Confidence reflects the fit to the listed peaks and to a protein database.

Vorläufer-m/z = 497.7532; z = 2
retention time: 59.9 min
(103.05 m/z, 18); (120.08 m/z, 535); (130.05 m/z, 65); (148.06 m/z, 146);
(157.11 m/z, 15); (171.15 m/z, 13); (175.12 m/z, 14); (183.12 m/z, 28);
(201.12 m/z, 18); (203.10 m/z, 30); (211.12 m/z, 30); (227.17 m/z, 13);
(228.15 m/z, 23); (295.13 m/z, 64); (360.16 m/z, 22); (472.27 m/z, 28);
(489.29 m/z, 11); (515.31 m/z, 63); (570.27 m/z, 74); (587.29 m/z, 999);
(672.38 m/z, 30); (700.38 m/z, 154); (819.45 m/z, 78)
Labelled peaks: 148.06: y1 +E, 295.13: y2 +F, 228.15: b2 +RA, 472.27: b4 +PF, 587.29: b5 +D, 700.38: b6 +L, 130.05: y1-H2O, 211.12: b2-NH3, 570.27: b5-NH3, 672.38: a6, 360.16: int. PFD, 120.08: imm(F)
Peptide: RAPFDLFE
Assignment confidence: confident
PTMs: none
Molecular formula: C47H67N11O13
Calculated monoisotopic mass: 993.4920 Da
Precursor mass error: -0.1 ppm
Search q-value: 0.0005
Observed mass: 993.492 Da
Cleavage: one end was not made by the enzyme
Order taken from the database: R1-A2, P3-F4

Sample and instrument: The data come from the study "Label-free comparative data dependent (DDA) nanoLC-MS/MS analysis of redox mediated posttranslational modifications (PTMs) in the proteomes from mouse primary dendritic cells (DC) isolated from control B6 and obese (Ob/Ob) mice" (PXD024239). This sample is of Mus musculus origin. Enzyme: trypsin. Data were collected on Q Exactive HF.